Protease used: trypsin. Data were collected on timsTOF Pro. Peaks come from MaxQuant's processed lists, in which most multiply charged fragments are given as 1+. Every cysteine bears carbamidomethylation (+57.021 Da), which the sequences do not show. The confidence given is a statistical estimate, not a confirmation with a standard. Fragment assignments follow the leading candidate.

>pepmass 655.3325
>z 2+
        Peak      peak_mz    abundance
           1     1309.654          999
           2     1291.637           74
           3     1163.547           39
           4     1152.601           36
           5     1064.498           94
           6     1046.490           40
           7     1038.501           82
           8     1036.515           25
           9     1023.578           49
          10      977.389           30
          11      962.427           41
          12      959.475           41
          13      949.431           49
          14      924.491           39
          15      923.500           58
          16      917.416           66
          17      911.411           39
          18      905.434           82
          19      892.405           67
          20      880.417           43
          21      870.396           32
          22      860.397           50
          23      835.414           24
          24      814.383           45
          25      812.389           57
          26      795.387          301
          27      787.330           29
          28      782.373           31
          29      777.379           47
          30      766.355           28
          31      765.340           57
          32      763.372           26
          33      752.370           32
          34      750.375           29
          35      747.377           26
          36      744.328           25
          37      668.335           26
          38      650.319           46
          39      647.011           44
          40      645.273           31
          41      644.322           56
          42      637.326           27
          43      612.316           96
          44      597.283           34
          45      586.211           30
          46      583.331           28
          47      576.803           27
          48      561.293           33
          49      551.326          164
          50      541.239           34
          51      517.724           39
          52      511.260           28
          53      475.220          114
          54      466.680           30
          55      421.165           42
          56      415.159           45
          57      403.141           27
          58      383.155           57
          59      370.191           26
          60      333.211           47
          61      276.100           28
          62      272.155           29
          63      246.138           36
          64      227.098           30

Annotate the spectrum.
1309.654 = parent; 795.387 = y7; 551.326 = y5; 1064.498 = b10; 1038.501 = y9; 917.416 = b9; 923.500 = y8; 644.322 = b6; 860.397 = b8; 777.379 = y7-H2O; 1046.490 = b10-H2O; 1163.547 = b11

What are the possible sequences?
SALDKEDTGFVK (confidence 0.99)

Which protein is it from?
EF-hand calcium-binding domain-containing protein 6 (Efcab6, Q6P1E8), residues 1096 to 1107.

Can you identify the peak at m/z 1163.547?
m/z 1163.547 is b11: the first 11 residues (SALDKEDTGFV), charge 1+.